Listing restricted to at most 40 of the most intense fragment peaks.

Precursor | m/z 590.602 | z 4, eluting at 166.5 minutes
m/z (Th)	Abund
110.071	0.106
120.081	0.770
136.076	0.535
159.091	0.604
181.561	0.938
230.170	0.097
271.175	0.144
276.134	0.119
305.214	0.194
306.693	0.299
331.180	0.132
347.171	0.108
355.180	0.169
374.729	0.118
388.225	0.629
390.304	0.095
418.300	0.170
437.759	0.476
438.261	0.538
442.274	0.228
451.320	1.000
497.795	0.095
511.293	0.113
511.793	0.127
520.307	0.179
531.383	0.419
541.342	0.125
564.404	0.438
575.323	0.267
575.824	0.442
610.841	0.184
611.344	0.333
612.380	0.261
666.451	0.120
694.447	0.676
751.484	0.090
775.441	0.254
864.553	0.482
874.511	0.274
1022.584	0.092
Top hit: [TMTpro]-HVAYVFQALIYWIK[TMTpro] - almost certain
Calculated monoisotopic mass: 2358.3749 Da
Explained intensity: 58%
Bond coverage: 10 of 13
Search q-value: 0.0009
Source protein: E3 ubiquitin-protein ligase UBR5 (UBR5, O95071)
Protein positions: 1946-1959
Species: Homo sapiens
Precursor neutral mass: 2358.379 Da
Stretches of unproven order: L9-W12
Fragment annotation: 110.07: H immonium; 120.08: F immonium; 136.08: Y immonium; 159.09: W immonium; 271.18: b2++; 276.13: internal FQ; 305.21: cleaved tag; 306.69: b3++; 347.17: internal FQA; 388.23: b4++; 437.76: b5++; 442.27: b1; 451.32: y1; 511.29: b6++; 511.79: b6++ 13C; 541.34: b2; 564.40: y2; 575.32: b7++; 610.84: b8++; 612.38: b3; 775.44: b4; 874.51: b5

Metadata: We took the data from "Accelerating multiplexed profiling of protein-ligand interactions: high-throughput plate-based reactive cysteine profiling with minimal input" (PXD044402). The sample under study is from Homo sapiens. Conditions of this sample: strain: HEK293T; material: cell lysate; extract: DBIA-labelled cysteine peptides, streptavidin enrichment. Digestion protease: trypsin. Setup: Orbitrap Eclipse, HCD.